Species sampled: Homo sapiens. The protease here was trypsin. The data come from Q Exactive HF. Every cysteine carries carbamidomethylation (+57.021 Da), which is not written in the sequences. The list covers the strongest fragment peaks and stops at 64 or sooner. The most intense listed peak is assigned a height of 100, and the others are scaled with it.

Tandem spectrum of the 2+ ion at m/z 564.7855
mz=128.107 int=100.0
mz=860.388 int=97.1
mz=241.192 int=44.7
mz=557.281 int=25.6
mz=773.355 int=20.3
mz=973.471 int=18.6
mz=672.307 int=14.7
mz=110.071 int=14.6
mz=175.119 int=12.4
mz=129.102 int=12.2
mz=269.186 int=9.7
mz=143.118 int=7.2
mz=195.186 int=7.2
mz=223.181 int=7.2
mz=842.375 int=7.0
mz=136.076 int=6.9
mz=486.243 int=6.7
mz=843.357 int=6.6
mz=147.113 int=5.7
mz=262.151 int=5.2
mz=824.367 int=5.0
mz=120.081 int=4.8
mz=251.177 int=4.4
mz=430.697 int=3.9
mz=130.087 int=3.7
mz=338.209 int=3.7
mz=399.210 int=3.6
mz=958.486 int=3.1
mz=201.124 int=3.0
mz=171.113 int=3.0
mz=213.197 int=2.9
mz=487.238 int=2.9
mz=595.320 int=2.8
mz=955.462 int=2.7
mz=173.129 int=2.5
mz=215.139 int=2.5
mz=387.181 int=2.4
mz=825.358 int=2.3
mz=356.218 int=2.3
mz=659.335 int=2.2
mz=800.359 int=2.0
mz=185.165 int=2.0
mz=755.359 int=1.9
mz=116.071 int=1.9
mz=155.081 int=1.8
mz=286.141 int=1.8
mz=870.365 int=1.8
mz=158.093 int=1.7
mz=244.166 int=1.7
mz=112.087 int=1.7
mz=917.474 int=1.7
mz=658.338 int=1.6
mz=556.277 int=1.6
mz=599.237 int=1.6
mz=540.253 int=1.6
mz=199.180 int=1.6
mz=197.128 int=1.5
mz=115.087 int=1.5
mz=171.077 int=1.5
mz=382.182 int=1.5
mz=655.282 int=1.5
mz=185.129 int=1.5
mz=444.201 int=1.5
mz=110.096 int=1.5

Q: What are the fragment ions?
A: y1 +R at 175.12, y2 +S at 262.15, y3 +H at 399.21, y4 +S at 486.24, y5 +A at 557.28, y6 +D at 672.31, y7 +T at 773.36, y7²⁺ at 387.18, y8 +S at 860.39, y8²⁺ at 430.70, y9 +L at 973.47, y9²⁺ at 487.24, b2 +(ac)-LL at 269.19, b3 +S at 356.22, y1-NH3 at 158.09, y3-NH3 at 382.18, y5-NH3 at 540.25, y6-NH3 at 655.28, y8-H2O at 842.38, y8-NH3 at 843.36, y9-H2O at 955.46, b2-H2O at 251.18, b3-H2O at 338.21, a1 at 128.11, a2 at 241.19, p-NH3²⁺ at 556.28, internal LS-CO at 173.13, internal LS at 201.12, imm. H at 110.07, imm. R-NH3 at 112.09

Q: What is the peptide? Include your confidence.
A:
* (ac)-LLSTDASHSR - high, 85%